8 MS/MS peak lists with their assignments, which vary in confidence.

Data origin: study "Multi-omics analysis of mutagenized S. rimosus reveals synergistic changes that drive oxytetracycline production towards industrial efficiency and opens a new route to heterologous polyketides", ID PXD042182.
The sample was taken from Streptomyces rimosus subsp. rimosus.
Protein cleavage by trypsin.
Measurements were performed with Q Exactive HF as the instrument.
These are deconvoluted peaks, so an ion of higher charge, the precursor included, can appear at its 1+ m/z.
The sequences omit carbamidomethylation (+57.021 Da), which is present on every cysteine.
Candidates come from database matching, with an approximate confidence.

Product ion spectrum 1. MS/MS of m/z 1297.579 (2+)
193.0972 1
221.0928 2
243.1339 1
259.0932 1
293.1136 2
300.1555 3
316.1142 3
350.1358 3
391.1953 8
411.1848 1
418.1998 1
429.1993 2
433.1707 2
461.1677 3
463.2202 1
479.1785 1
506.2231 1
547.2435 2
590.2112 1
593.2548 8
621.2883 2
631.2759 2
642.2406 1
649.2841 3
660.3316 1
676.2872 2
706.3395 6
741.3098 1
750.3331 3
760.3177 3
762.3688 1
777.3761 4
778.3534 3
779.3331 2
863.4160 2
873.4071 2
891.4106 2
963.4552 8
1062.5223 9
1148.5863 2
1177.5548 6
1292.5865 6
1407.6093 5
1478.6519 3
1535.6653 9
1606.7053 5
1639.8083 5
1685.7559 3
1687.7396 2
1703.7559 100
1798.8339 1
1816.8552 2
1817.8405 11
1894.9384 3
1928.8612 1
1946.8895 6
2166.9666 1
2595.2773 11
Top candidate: GIEEGYELPAGADDDVWALSDSER
Estimated probability: 99%
Protein match: Glutamine synthetase 2 (glnA2, A0ABY3Z964)
Assigned peaks: 193.0972 int(GY-CO), 221.0928 int(GY), 243.1339 int(IE), 259.0932 int(EE), 293.1136 int(YE), 300.1555 b3, 316.1142 int(EEG), 350.1358 int(EGY), 391.1953 y3, 411.1848 b4-H2O, 429.1993 b4, 463.2202 int(GYEL), 479.1785 int(EEGY), 506.2231 y4, 593.2548 y5, 621.2883 a6, 631.2759 b6-H2O, 649.2841 b6, 706.3395 y6, 760.3177 b7-H2O, 777.3761 y7, 863.4160 a8, 873.4071 b8-H2O, 891.4106 b8, 963.4552 y8, 1062.5223 y9, 1177.5548 y10, 1292.5865 y11, 1407.6093 y12, 1478.6519 y13, 1535.6653 y14, 1606.7053 y15, 1685.7559 y16-H2O, 1703.7559 y16, 1798.8339 y17-H2O, 1816.8552 y17, 1928.8612 y18-NH3

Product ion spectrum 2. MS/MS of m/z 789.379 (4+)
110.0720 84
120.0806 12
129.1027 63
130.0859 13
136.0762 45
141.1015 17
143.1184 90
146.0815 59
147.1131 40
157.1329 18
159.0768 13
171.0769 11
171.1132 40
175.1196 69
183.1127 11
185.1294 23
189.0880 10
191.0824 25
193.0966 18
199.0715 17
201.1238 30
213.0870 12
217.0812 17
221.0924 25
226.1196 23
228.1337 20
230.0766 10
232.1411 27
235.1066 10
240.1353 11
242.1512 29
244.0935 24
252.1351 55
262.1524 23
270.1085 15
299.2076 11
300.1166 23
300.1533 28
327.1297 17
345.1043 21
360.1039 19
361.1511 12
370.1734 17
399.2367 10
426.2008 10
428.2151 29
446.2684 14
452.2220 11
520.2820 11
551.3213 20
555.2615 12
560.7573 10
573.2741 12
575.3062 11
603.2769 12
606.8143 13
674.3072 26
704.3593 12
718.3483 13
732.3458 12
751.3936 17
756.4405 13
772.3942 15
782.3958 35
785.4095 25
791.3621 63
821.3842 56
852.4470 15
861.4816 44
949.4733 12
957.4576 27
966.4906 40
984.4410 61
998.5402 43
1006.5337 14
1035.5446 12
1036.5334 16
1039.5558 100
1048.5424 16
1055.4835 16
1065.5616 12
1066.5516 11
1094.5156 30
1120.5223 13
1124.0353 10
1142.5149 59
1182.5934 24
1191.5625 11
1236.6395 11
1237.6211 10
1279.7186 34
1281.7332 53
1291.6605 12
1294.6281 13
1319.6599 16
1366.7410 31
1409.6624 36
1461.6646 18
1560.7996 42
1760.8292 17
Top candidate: ESAGVGALSHDGSLIAVEHTEHGDAMHSAIR
Estimated probability: 90%
Protein match: Prolyl endopeptidase (SRIMR7_18080, A0ABY3Z171)
Assigned peaks: 110.0720 imm H, 175.1196 y1, 189.0880 a2, 199.0715 b2-H2O, 217.0812 b2, 270.1085 b3-H2O, 327.1297 b4-H2O, 426.2008 b5-H2O, 446.2684 y4, 603.2769 y11-H2O^2+, 772.3942 b9, 785.4095 y7, 957.4576 y9, 966.4906 b20^2+, 1094.5156 y10, 1461.6646 y13, 1760.8292 y16

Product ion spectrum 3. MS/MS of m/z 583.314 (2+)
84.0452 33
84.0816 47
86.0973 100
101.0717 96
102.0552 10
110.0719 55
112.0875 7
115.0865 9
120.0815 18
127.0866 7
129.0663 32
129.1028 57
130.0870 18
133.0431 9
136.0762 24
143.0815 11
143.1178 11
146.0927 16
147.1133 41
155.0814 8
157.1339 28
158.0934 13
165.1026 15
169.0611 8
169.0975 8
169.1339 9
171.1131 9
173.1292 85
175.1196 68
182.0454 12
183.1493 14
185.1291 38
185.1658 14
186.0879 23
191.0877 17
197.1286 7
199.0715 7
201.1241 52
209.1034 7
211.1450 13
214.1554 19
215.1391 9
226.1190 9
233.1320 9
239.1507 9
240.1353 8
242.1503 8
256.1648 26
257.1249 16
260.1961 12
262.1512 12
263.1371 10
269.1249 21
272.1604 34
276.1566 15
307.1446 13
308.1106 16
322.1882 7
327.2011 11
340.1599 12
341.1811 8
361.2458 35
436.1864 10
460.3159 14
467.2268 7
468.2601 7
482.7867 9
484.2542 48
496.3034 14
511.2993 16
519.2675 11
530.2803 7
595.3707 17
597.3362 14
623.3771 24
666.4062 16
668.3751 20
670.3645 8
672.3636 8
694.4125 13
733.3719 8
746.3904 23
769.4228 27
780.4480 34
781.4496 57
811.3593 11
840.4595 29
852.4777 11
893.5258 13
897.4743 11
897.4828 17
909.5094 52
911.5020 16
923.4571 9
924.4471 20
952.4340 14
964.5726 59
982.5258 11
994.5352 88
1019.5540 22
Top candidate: AGQGASAYVTLK
Estimated probability: 99%
Protein match: Leucine-responsive regulatory protein (lrp2, A0ABY3Z2S8)
Assigned peaks: 84.0452 imm Q-NH3, 84.0816 imm K-NH3, 86.0973 imm L/I, 101.0717 a2, 129.0663 b2, 129.1028 y1-H2O, 130.0870 y1-NH3, 136.0762 imm Y, 147.1133 y1, 257.1249 b3, 260.1961 y2, 361.2458 y3, 460.3159 y4, 623.3771 y5, 694.4125 y6, 781.4496 y7, 852.4777 y8, 909.5094 y9, 1019.5540 y10-H2O

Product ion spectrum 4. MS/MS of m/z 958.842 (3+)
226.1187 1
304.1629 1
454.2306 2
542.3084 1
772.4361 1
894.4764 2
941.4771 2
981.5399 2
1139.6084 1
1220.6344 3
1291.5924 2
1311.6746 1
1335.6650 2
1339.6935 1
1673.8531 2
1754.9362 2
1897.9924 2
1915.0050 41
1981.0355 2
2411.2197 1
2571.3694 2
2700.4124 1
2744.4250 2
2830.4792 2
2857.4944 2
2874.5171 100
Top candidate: LPPRPFGEPEGTRPLTVSQLTAPEER
Estimated probability: 60%
Assigned peaks: 304.1629 y2, 894.4764 b8, 1754.9362 y16, 1915.0050 b18-NH3, 1981.0355 y18, 2411.2197 y22, 2571.3694 b24, 2700.4124 b25, 2744.4250 y25-NH3, 2874.5171 precursor

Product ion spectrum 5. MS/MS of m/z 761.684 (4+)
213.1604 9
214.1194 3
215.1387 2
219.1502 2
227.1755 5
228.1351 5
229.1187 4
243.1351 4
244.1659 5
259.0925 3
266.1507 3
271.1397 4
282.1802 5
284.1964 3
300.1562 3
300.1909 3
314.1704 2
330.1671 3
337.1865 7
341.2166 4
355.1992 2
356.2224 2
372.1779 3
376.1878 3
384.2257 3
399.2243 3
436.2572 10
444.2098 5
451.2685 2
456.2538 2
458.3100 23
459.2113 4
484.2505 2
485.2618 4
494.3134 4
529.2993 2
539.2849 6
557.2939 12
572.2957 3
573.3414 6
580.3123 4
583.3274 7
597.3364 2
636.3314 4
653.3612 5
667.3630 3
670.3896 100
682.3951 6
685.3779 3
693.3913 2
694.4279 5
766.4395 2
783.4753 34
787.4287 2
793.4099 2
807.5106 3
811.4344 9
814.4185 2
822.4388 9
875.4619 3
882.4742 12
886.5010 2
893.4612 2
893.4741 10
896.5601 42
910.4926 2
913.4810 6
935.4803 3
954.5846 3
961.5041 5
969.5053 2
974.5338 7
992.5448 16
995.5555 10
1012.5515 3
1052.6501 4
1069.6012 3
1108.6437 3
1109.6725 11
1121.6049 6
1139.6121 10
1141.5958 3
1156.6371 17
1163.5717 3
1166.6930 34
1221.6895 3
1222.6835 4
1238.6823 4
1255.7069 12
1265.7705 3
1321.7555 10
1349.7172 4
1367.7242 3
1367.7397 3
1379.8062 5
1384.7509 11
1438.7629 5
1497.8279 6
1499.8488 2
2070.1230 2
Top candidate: AVLDGTPPAAVFVEALLNVGGGVILPDGLLR
Estimated probability: 99%
Protein match: L-Lysine-8-amino-7-oxononanoate aminotransferase (bioK, A0ABY3ZE00)
Assigned peaks: 213.1604 int(VL), 214.1194 int(NV), 227.1755 int(LL), 228.1351 int(LN), 229.1187 int(LD), 266.1507 int(PPA), 271.1397 int(NVG), 284.1964 b3, 300.1562 int(VEA), 314.1704 int(EAL), 337.1865 int(PPAA), 341.2166 int(LLN), 376.1878 int(FVE), 384.2257 int(LNVG), 399.2243 b4, 436.2572 int(PPAAV), 458.3100 y4, 529.2993 a6, 539.2849 b6-H2O, 557.2939 b6, 573.3414 y5, 583.3274 int(PPAAVF), 636.3314 b7-H2O, 653.3612 y6-NH3, 670.3896 y6, 783.4753 y7, 822.4388 b9, 875.4619 b10-H2O, 893.4741 b10, 896.5601 y8, 974.5338 b11-H2O, 992.5448 b11, 1052.6501 y10, 1109.6725 y11, 1121.6049 b12-H2O, 1139.6121 b12, 1166.6930 y12, 1238.6823 b13, 1265.7705 y13, 1349.7172 b14-H2O, 1367.7242 b14, 1379.8062 y14, 1438.7629 b15

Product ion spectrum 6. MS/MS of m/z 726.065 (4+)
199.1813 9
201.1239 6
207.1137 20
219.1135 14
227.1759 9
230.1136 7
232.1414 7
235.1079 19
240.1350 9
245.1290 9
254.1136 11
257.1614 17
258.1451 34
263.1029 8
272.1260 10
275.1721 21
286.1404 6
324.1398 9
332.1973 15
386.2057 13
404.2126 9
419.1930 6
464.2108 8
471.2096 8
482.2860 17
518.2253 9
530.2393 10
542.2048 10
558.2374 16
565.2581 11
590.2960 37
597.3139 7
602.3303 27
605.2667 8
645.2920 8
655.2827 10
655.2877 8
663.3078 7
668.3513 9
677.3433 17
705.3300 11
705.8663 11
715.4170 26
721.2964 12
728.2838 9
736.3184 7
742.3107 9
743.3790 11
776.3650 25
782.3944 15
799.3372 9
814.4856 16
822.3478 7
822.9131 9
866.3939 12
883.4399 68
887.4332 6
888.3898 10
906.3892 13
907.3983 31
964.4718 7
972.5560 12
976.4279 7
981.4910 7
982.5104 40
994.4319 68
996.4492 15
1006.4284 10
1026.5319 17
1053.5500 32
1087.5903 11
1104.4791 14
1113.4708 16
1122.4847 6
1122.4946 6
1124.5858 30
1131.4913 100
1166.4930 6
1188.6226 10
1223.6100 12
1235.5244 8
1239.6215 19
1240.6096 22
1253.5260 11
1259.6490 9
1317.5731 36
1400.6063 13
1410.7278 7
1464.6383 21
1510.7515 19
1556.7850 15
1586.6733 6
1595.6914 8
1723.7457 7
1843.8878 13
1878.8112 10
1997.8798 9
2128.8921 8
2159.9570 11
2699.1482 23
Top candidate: SPSFADHYTQTAMFWHSMADWEQK
Estimated probability: 99%
Protein match: Catalase (katE, A0ABY3ZCM1)
Assigned peaks: 254.1136 b3-H2O, 257.1614 y2-H2O, 258.1451 y2-NH3, 272.1260 b3, 275.1721 y2, 386.2057 y3-H2O, 404.2126 y3, 419.1930 b4, 518.2253 int(PSFAD), 530.2393 int(HYTQ), 590.2960 y4, 605.2667 b6, 655.2827 int(PSFADH), 705.3300 y5, 742.3107 b7, 776.3650 y6, 906.3892 y22^3+, 907.3983 y7, 976.4279 y8-H2O, 994.4319 y8, 1006.4284 b9, 1113.4708 y9-H2O, 1131.4913 y9, 1235.5244 b11, 1317.5731 y10, 1464.6383 y11, 1595.6914 y12, 1878.8112 y15-NH3, 2159.9570 y17, 2699.1482 y22-H2O

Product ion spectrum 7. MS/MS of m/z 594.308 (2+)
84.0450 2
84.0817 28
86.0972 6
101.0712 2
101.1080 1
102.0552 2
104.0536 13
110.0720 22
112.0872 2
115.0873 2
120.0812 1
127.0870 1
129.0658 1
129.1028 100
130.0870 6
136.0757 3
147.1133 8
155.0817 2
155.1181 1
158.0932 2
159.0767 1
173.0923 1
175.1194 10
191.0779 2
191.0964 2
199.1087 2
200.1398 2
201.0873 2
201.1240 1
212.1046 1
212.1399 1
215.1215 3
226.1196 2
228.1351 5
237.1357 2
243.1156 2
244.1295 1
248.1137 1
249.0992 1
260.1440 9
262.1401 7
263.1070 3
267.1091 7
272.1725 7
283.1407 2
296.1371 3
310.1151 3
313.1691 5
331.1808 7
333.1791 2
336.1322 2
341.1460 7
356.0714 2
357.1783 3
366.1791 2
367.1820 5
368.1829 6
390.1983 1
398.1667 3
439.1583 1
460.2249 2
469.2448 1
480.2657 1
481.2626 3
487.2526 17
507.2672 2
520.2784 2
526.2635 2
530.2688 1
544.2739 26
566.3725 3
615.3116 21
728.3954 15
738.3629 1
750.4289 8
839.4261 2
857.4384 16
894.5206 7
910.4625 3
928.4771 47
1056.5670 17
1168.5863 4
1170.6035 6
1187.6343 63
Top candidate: MKAELAGPGADK
Estimated probability: 99%
Protein match: PspA/IM30 family protein (SRIMR7_30185, A0ABY3ZD84)
Assigned peaks: 84.0450 imm E-H2O, 84.0817 imm K-NH3, 86.0972 imm L/I, 101.1080 imm K, 102.0552 imm E, 104.0536 imm M, 129.1028 y1-H2O, 130.0870 y1-NH3, 147.1133 y1, 212.1046 int(GPG), 226.1196 int(AGP), 243.1156 b2-NH3, 244.1295 y2-H2O, 260.1440 b2, 262.1401 y2, 283.1407 int(AGPG), 313.1691 b3-H2O, 331.1808 b3, 333.1791 y3, 341.1460 int(PGAD), 390.1983 y4, 460.2249 b4, 469.2448 y5-H2O, 487.2526 y5, 520.2784 y11-NH3^2+, 526.2635 y6-H2O, 544.2739 y6, 615.3116 y7, 728.3954 y8, 839.4261 y9-H2O, 857.4384 y9, 910.4625 y10-H2O, 928.4771 y10, 1056.5670 y11

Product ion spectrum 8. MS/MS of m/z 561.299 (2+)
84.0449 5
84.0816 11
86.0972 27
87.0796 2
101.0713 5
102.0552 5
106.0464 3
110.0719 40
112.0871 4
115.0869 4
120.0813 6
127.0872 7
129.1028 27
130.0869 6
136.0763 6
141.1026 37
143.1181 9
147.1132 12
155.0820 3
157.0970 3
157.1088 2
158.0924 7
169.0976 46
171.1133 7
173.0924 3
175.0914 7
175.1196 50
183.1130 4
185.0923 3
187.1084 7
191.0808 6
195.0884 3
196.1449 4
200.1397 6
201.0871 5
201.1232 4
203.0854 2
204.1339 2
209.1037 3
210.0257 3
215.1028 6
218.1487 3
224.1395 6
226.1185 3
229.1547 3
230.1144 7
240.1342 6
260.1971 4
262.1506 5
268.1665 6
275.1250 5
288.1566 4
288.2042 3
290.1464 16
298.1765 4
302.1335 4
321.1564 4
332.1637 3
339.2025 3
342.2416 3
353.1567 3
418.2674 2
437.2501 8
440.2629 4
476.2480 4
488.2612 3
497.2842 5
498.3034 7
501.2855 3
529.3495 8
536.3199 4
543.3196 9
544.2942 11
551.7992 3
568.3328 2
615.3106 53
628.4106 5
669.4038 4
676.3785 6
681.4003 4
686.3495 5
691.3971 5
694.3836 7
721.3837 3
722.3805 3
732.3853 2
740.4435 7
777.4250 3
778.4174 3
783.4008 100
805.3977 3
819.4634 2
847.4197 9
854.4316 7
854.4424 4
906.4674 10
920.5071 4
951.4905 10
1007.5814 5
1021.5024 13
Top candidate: VAPAPAPLDDR
Estimated probability: 99%
Protein match: Malate synthase (aceB2, A0ABY3YWN8)
Assigned peaks: 86.0972 imm L/I, 112.0871 imm R-NH3, 143.1181 a2, 157.1088 y1-H2O, 158.0924 y1-NH3, 171.1133 b2, 175.1196 y1, 240.1342 int(APA), 268.1665 b3, 290.1464 y2, 339.2025 b4, 476.2480 y9^2+, 615.3106 y5, 686.3495 y6, 783.4008 y7, 854.4316 y8, 951.4905 y9